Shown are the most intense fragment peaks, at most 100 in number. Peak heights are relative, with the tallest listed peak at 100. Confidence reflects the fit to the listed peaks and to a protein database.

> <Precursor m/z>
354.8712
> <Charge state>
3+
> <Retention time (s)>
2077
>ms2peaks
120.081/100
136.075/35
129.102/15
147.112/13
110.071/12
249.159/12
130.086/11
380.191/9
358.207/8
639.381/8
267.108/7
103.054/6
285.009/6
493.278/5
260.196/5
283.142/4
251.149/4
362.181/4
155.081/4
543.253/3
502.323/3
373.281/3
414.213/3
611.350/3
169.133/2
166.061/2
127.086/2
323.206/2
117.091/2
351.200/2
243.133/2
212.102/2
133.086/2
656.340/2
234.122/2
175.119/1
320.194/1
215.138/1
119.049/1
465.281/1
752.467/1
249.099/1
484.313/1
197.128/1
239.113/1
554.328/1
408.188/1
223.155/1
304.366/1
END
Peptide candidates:
1. FYIHEILK (99%)
Chemical formula: C53H79N11O12; Monoisotopic mass: 1061.5910 Da; Precursor error: +0.8 ppm; Intensity explained: 79%; Backbone bonds with an ion: 6 of 7; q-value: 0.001; Neutral mass: 1061.592 Da
Annotated peaks:
110.071	H immonium
120.081	F immonium
129.102	y1-H2O
130.086	y1-NH3
136.075	Y immonium
147.112	y1
215.138	int EI-CO
223.155	int IH-CO
239.113	int HE-CO
243.133	int EI
249.099	int HE-H2O
251.149	int IH
260.196	y2
267.108	int HE
283.142	a2
320.194	y5++
362.181	int IHE-H2O
373.281	y3
380.191	int IHE
414.213	int YIH
484.313	y4-H2O
493.278	int IHEI
502.323	y4
543.253	int YIHE
639.381	y5
752.467	y6

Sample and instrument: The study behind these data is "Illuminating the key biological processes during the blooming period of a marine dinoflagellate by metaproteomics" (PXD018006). This sample is of Prorocentrum donghaiense origin. The sample: material: cells (field phytoplankton); setting: coastal sea, dinoflagellate bloom area; extract: tryptic peptides, high-pH reversed-phase fraction. The protein sample was treated with trypsin for digestion. Mass spectrometer: Q Exactive HF. Fragmentation method: HCD.